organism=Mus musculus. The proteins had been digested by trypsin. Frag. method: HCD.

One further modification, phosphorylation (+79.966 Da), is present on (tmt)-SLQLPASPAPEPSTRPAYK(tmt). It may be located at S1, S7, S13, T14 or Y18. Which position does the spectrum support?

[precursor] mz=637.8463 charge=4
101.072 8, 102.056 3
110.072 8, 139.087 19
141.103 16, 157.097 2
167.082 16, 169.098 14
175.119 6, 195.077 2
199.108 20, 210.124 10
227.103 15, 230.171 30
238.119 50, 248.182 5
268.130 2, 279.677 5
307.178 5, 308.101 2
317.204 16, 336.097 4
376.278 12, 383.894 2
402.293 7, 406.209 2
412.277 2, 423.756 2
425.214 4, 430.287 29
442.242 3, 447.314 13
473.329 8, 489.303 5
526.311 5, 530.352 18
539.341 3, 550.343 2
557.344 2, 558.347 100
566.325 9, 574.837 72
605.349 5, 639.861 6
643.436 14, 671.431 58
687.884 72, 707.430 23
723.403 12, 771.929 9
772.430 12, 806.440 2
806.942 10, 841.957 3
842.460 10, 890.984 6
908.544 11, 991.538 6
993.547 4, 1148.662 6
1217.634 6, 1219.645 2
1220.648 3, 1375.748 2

Result: site S7, (tmt)-SLQLPAS(ph)PAPEPSTRPAYK(tmt). The observation of b2 at 430.287, b3 at 558.347 and b4 at 671.431 is consistent with S7 and inconsistent with S1. Looking at y8(2+) at 574.837, y10(2+) at 687.884 and y11(2+) at 723.403, the match is with S7, not with S13. On the basis of y8(2+) at 574.837, y10(2+) at 687.884 and y11(2+) at 723.403, the site that fits is S7, not T14.

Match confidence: near certain, 99%
Labelled peaks:
376.28	y1
539.34	y2
707.43	y4
526.31	y7(2+)
1148.66	y8
574.84	y8(2+)
687.88	y10(2+)
723.40	y11(2+)
771.93	y12(2+)
317.20	b1
430.29	b2
558.35	b3
671.43	b4
423.76	y5-17(2+)
566.33	y8-17(2+)
806.44	y13-98(2+)
841.96	y14-98(2+)
412.28	b2-18
908.54	b7-98
402.29	a2
530.35	a3
643.44	a4
141.10	PA-28 internal
169.10	PA internal
199.11	PE-28 internal
227.10	PE internal
336.10	PAS(ph) internal
442.24	PSTR internal
101.07	immonium Q
102.06	immonium E
230.17	whole tag
772.43	y12(2+) isotope